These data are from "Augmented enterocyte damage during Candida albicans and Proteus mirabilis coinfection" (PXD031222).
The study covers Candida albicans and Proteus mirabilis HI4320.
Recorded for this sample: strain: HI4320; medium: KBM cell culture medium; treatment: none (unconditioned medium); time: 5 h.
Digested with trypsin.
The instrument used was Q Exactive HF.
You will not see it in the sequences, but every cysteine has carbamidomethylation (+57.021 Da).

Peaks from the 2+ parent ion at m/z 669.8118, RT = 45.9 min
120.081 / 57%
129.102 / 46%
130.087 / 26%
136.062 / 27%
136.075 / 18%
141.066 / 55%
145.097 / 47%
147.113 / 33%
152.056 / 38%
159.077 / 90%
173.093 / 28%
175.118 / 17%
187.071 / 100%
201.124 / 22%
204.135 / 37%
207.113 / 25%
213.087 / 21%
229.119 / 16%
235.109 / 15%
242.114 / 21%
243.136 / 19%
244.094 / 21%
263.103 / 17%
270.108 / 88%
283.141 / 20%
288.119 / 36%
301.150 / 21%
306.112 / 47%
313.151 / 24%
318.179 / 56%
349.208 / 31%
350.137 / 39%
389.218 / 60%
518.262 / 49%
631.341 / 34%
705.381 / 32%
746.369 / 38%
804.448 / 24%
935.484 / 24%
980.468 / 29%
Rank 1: GETASFDIEANGK
How sure: 99%
Chemical formula: C56H87N15O23; Theoretical neutral mass: 1337.6099 Da; Precursor error: -0.7 ppm; Backbone bonds with an ion: 10 of 12; Protein's organism: Proteus mirabilis
Labelled peaks: 187.071 is b2, 159.077 is a2, 270.108 is b3-H2O, 389.218 is y4, 120.081 is immonium F, 318.179 is y3, 518.262 is y5, 145.097 is TA-CO internal, 129.102 is y1-H2O, 350.137 is SFD internal, 746.369 is y7, 204.135 is y2, 288.119 is b3, 631.341 is y6, 147.113 is y1, 980.468 is y9, 173.093 is TA internal, 130.087 is y1-NH3, 207.113 is SF-CO internal, 201.124 is DI-CO internal, 301.150 is y3-NH3, 243.136 is IE internal, 263.103 is FD internal, 229.119 is DI internal, 235.109 is SF internal
Likely co-fragmented peptide: TGM[Oxidation]VMVGGEITTK (2+, m/z 670.33): 306.112 is b3, 349.208 is y3, 705.381 is y7, 804.448 is y8, 935.484 is y9